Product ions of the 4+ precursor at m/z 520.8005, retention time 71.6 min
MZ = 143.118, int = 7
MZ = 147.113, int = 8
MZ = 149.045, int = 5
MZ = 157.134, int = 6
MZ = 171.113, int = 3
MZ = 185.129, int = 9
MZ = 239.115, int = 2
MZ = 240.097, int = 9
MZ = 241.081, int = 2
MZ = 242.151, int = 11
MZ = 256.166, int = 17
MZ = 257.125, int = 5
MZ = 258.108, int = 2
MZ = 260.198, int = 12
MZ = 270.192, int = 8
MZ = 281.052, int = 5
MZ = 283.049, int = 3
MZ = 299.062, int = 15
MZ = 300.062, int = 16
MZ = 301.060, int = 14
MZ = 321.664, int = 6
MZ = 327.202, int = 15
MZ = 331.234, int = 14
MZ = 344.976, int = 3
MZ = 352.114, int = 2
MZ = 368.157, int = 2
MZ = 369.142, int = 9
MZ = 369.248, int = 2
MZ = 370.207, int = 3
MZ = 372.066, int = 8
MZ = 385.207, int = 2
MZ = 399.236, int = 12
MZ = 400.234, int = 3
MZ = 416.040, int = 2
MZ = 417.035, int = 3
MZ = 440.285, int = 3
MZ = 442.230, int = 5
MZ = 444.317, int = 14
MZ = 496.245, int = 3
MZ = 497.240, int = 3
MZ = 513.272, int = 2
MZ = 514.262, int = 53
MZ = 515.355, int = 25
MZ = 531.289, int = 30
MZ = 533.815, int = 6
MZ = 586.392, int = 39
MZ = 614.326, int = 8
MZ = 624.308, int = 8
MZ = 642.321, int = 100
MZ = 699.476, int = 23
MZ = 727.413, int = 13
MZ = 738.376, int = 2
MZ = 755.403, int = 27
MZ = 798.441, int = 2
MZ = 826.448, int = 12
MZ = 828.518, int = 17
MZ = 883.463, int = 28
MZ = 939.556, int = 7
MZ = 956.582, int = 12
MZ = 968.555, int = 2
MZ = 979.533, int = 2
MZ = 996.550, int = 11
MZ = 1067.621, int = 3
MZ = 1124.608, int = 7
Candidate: RLEDQLAGLQQELAALALK (99%)
Modifications: none | Molecular formula: C91H158N26O29 | Precursor error: +2.0 ppm | Share of listed intensity explained: 81% | Cleavages seen: 17 of 18 | Protein's organism: Homo sapiens | Measured neutral mass: 2079.173 Da | Order not shown by the fragments: R1-L2
Peak identities:
  143.12 GL-CO internal
  147.11 y1
  157.13 LA-CO internal
  171.11 GL internal
  185.13 LA internal
  240.10 QE-H2O internal
  242.15 QL internal
  256.17 LAA internal
  257.13 QQ internal
  258.11 QE internal
  260.20 y2
  270.19 b2
  321.66 b5 2+
  327.20 AALA internal
  331.23 y3
  369.25 LAAL internal
  370.21 LQQ internal
  385.21 ELAA internal
  399.24 b3
  442.23 b8 2+
  444.32 y4
  496.25 b4-H2O
  497.24 b4-NH3
  514.26 b4
  515.36 y5
  533.82 y10-H2O 2+
  586.39 y6
  614.33 a5
  624.31 b5-H2O
  642.32 b5
  699.48 y7
  727.41 a6
  738.38 b6-NH3
  755.40 b6
  798.44 a7
  826.45 b7
  828.52 y8
  883.46 b8
  939.56 y9-NH3
  956.58 y9
  968.56 a9
  996.55 b9
  1067.62 y10-NH3
  1124.61 b10

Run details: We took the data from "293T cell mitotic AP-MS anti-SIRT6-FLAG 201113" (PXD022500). Organism(s): Homo sapiens. Sample details: strain: HEK293T; material: cells; treatment: paclitaxel (mitotic arrest); time: mitosis; medium: DMEM with 10% fetal bovine serum; extract: anti-FLAG immunoprecipitation, in-gel digest. Digestion: trypsin. The measurements used Q Exactive HF as the mass spectrometer and HCD for fragmentation.